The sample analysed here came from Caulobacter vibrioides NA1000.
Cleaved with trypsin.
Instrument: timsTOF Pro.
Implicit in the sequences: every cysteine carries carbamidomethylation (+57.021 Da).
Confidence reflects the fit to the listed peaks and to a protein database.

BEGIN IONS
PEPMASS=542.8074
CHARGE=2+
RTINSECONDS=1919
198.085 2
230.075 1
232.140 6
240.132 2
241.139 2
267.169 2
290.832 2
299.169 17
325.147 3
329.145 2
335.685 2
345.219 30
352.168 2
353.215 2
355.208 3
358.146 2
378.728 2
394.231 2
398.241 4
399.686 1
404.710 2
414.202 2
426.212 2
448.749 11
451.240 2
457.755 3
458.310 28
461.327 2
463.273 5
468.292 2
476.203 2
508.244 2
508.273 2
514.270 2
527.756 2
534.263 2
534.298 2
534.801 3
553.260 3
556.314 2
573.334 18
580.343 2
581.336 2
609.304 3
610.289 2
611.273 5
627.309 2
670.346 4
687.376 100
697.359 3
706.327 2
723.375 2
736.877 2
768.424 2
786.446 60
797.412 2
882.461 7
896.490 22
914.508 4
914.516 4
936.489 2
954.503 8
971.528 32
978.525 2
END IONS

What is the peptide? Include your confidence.
LGQVNDLIGR - secure

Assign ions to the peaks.
232.140 → y2
345.219 → y3
458.310 → y4
573.334 → y5
687.376 → y6
786.446 → y7
914.508 → y8
457.755 → y8^2
971.528 → y9
299.169 → b3
398.241 → b4
627.309 → b6
556.314 → y5-NH3
670.346 → y6-NH3
335.685 → y6-NH3^2
768.424 → y7-H2O
896.490 → y8-H2O
448.749 → y8-H2O^2
954.503 → y9-NH3
609.304 → b6-H2O
610.289 → b6-NH3
723.375 → b7-NH3
534.298 → precursor-NH3^2
230.075 → internal ND
329.145 → internal VND

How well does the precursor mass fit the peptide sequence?
Compared with the calculated m/z (542.8091), the error amounts to -3.1 ppm.

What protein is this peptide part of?
histidine kinase (CCNA_03436, A0A0H3CBK8), residues 367 to 376.

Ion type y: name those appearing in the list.
y2, y3, y4, y5, y6, y7, y8 and y9.